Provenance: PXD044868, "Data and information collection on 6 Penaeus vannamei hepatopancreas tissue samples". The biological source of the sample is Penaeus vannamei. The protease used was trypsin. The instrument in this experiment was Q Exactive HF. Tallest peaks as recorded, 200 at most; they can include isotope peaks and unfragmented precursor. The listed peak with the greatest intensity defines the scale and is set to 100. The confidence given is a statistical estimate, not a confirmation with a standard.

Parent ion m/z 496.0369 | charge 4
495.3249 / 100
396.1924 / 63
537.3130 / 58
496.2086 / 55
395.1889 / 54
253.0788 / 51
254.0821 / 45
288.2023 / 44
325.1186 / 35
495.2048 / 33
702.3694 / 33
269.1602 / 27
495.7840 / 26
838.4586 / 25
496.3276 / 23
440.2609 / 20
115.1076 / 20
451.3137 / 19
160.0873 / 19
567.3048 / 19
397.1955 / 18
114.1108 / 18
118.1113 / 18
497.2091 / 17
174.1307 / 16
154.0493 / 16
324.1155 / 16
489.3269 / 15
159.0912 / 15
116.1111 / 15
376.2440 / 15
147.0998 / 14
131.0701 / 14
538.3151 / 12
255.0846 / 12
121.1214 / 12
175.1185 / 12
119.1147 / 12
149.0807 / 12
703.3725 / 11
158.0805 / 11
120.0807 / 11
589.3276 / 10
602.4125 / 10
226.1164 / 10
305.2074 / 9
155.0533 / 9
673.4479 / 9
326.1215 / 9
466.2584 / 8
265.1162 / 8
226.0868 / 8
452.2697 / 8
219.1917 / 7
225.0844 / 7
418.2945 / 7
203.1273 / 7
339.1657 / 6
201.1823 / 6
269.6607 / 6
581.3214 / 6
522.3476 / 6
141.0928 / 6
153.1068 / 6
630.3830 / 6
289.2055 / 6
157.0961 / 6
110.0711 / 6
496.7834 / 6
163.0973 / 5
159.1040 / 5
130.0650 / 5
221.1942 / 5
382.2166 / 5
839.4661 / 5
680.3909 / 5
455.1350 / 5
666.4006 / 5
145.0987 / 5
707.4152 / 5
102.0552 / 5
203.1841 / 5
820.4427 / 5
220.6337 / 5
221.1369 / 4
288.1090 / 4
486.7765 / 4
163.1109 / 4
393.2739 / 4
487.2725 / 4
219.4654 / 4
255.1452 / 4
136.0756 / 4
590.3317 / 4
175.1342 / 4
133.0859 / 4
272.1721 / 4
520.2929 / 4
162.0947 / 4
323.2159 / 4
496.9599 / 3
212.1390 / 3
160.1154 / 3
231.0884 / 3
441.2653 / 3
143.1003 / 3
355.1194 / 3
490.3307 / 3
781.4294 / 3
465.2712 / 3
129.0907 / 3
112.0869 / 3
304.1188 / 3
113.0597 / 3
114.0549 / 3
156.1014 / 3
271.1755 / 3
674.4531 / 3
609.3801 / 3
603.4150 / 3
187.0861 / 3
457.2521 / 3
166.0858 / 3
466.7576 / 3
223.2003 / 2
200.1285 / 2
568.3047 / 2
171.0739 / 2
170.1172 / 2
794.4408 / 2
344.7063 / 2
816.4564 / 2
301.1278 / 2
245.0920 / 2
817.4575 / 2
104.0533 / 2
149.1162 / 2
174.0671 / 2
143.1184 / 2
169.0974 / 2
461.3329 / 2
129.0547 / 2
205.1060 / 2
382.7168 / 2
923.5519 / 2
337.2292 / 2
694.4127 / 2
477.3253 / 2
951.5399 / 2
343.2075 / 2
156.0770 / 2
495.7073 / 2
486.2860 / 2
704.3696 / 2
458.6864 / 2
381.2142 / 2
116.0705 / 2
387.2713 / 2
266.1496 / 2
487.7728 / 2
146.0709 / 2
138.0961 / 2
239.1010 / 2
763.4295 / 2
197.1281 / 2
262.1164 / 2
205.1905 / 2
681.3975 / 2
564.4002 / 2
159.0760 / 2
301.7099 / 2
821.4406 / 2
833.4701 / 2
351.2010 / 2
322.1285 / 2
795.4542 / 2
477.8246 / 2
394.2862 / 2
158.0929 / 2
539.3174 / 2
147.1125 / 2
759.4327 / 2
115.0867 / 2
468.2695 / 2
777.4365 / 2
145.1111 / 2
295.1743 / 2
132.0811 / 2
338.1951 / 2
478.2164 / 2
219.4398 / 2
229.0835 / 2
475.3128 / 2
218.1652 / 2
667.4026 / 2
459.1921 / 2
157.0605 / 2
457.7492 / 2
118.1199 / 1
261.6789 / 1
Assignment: [iTRAQ8plex]-AILAVGGWNEGSAK[iTRAQ8plex]
Assignment confidence: fairly confident, 90%
PTMs: an iTRAQ 8-plex tag on the N-terminus and an iTRAQ 8-plex tag on K14 | Elemental formula: C75[13C]14H145N23[15N]2O25 | Mass error: -3.5 ppm | Cleavages seen: 8 of 13 | Precursor neutral mass: 1980.118 Da
Ion assignments: 102.0552 (E immonium), 114.1108 (tag reporter), 115.1076 (tag reporter), 116.1111 (tag reporter), 118.1113 (tag reporter), 118.1199 (tag reporter), 119.1147 (tag reporter), 121.1214 (tag reporter), 159.0912 (W immonium), 261.6789 (y2++), 305.2074 (cleaved tag), 376.2440 (b1+), 451.3137 (y1+), 461.3329 (a2+), 489.3269 (b2+), 490.3307 (b2+ 13C), 522.3476 (y2+), 602.4125 (b3+), 603.4150 (b3+ 13C), 609.3801 (y3+), 666.4006 (y4+), 667.4026 (y4+ 13C), 673.4479 (b4+), 674.4531 (b4+ 13C), 777.4365 (y5-H2O+), 794.4408 (y13-H2O++)